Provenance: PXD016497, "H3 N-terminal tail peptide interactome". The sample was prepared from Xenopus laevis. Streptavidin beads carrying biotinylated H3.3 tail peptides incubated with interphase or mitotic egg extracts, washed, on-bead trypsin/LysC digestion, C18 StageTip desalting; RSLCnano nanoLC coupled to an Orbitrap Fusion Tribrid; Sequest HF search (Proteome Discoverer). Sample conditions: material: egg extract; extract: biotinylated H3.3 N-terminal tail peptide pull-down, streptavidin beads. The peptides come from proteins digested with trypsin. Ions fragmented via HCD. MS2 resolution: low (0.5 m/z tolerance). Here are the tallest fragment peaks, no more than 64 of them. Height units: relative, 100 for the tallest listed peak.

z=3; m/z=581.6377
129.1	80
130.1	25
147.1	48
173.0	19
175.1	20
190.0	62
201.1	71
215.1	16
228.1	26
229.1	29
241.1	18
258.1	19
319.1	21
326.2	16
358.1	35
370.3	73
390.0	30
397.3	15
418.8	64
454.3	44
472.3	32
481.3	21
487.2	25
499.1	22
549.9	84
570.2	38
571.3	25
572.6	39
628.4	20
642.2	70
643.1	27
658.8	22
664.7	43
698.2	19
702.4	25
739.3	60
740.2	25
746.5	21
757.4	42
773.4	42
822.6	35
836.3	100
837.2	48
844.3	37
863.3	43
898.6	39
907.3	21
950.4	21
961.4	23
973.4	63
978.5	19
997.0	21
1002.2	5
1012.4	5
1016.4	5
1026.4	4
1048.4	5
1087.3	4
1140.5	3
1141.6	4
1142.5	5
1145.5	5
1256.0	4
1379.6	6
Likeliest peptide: VEEIKGHNPPPSPWR
Confidence: 0.99
Modifications: none; Molecular formula: C79H119N23O22; Calculated monoisotopic mass: 1741.8900 Da; Mass error: +0.7 ppm; Measured neutral mass: 1741.891 Da; Residues whose order the peaks leave open: I4-K5, P11-W14
Fragment ions: 175.1 (y1), 201.1 (a2), 229.1 (b2), 358.1 (b3), 370.3 (y6++), 397.3 (b7++), 418.8 (y7++), 454.3 (b8++), 572.6 (y10++), 642.2 (y5), 643.1 (y5 13C), 739.3 (y6), 740.2 (y6 13C), 822.6 (y14++), 836.3 (y7), 837.2 (y7 13C), 907.3 (b8), 950.4 (y8), 1087.3 (y9)